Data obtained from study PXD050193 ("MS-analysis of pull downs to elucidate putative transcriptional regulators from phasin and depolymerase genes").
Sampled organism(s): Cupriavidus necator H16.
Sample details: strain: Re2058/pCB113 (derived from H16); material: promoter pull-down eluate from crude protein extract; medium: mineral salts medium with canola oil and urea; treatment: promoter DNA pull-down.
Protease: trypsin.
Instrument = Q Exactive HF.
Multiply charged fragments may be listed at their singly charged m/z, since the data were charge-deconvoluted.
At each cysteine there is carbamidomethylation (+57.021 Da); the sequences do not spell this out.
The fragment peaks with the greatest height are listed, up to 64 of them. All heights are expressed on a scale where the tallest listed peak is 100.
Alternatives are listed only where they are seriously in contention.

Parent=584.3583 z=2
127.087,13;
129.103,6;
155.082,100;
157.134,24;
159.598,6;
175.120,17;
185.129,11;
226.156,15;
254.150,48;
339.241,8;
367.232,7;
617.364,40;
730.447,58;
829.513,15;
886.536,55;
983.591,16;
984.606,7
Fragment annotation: 175.120 (y1), 617.364 (y5), 730.447 (y6), 829.513 (y7), 886.536 (y8), 983.591 (y9), 185.129 (b2), 157.134 (a2), 127.087 (internal PG-CO), 155.082 (internal PG), 254.150 (internal PGV), 367.232 (internal PGVL)
Match: IAPGVLSEILR (confident)
Modifications: none; Precursor error: -0.2 ppm; Intensity explained: 91%; Bonds covered: 6 of 10; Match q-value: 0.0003; Protein's organism: Cupriavidus necator; Measured neutral mass: 1166.702 Da